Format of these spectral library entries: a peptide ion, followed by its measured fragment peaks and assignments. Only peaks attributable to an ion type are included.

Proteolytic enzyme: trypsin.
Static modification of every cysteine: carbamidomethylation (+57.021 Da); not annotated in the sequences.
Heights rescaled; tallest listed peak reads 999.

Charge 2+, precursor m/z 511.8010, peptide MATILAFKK
257.1944 19 y2-H2O
275.2018 35 y2
276.1662 62 int FK
286.1160 108 b3-H2O
286.1717 19 int ATI
304.1244 144 b3
399.1959 35 b4-H2O
399.2557 77 int ATIL
401.7568 39 y7-H2O++
417.2146 48 b4
422.2707 167 y3
493.3053 341 y4
502.7956 90 prec-H2O++
606.3906 907 y5
719.4756 434 y6
802.5107 48 y7-H2O
820.5228 999 y7
873.5443 194 y8-H2O
891.5609 538 y8
1022.5970 386 prec
Match probability: 99%